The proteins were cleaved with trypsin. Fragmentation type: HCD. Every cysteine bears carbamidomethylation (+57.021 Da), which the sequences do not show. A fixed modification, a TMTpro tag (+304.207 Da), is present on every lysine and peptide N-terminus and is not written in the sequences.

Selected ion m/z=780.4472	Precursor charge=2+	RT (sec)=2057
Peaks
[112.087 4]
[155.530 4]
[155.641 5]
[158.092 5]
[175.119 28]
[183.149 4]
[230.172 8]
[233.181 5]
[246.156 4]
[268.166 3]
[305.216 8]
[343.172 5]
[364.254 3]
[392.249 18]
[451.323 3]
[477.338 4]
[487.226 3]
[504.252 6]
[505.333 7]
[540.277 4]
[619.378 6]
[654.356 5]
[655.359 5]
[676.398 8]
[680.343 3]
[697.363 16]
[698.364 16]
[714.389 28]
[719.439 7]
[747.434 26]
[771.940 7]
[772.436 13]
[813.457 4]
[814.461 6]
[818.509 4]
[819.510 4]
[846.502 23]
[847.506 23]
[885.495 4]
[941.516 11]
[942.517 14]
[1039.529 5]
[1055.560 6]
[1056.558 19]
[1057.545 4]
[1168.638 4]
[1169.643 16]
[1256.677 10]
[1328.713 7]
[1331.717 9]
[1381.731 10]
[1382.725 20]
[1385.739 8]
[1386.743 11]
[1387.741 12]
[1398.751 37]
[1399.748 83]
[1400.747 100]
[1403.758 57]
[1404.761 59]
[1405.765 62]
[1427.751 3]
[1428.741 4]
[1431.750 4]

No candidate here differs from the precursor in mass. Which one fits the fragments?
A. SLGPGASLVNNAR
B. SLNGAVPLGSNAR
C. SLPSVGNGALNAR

Which one? B, SLNGAVPLGSNAR.

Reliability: 99%
Peak identities: 714.389 y7 | 175.119 y1 | 747.434 b5 | 847.506 b6 13C | 846.502 b6 | 392.249 b1 | 697.363 y7-NH3 | 772.436 parent-NH3^2+ 13C | 941.516 y10 | 676.398 b4 | 305.216 cleaved tag | 505.333 b2 | 771.940 parent-NH3^2+ | 719.439 a5 | 1055.560 y11 | 619.378 b3 | 504.252 y5 | 158.092 y1-NH3 | 343.172 y3-NH3 | 246.156 y2 | 813.457 y8 | 1168.638 y12 | 112.087 R-NH3 immonium | 540.277 internal-PLGSNA | 477.338 a2 | 818.509 a6 | 487.226 y5-NH3 | 364.254 a1 | 268.166 internal-AVP